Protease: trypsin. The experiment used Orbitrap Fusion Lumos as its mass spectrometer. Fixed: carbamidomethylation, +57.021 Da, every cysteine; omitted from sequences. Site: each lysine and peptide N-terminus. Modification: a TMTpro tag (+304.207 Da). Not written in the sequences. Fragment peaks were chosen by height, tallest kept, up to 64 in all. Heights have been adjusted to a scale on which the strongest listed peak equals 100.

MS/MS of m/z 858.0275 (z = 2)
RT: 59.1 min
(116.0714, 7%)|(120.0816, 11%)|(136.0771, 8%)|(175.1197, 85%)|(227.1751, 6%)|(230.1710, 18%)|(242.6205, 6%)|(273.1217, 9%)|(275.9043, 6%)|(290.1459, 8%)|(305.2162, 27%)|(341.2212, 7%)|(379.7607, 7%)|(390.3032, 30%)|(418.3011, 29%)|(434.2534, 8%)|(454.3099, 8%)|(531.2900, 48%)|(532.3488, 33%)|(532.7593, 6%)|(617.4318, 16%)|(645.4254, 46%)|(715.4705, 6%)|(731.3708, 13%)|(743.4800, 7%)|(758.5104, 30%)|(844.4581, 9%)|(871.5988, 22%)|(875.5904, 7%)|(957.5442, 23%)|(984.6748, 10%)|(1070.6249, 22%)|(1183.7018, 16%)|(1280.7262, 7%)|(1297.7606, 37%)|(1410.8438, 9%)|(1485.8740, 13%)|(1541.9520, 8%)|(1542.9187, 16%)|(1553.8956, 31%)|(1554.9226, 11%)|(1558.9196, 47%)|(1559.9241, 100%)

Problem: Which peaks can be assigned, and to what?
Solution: y1 +R at 175.12 | y2 +D at 290.15 | y5 +GAI at 531.29 | y7 +AE at 731.37 | y8 +I at 844.46 | y9 +I at 957.54 | y10 +I at 1070.62 | y11 +I at 1183.70 | y12 +N at 1297.76 | b1 +L at 418.30 | b2 +N at 532.35 | b3 +I at 645.43 | b4 +I at 758.51 | b5 +I at 871.60 | b6 +I at 984.67 | y2-NH3 at 273.12 | y12-NH3 at 1280.73 | a1 at 390.30 | a3 at 617.43 | internal II at 227.18 | internal NII at 341.22 | whole tag at 305.22

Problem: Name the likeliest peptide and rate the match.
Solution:
1) LNIIIIAEGAIDR 99%

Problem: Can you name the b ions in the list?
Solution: b1, b2, b3, b4, b5 and b6.